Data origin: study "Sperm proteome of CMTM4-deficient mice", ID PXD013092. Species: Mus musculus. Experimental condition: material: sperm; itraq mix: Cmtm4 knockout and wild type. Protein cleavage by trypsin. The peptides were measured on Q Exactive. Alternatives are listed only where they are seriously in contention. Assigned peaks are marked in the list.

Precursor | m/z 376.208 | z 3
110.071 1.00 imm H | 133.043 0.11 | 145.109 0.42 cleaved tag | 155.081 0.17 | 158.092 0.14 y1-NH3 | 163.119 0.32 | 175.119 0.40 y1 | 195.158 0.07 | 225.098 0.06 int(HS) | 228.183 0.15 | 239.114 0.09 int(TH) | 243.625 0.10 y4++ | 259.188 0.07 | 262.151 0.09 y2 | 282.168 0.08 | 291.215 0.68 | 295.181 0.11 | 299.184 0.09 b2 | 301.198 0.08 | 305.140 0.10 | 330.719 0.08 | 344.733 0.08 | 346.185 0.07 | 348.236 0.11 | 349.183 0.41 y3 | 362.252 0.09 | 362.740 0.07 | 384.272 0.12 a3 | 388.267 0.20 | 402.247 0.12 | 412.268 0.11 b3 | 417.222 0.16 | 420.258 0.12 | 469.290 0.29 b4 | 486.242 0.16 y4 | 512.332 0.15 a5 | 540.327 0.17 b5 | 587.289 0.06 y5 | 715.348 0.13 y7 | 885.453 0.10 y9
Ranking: {"[iTRAQ4plex]-PGIGATHSSR": "99%"}
PTMs: an iTRAQ 4-plex tag on the N-terminus; Chemical formula: C44[13C]3H79N16[15N]O15; Monoisotopic mass: 1125.6013 Da; Intensity explained: 58%; Bond coverage: 9 of 9; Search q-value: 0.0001; Protein: Small ribosomal subunit protein uS19 (Rps15, P62843); Protein positions: 131-140; Species: Mus musculus; Precursor neutral mass: 1125.602 Da; Order not shown by the fragments: none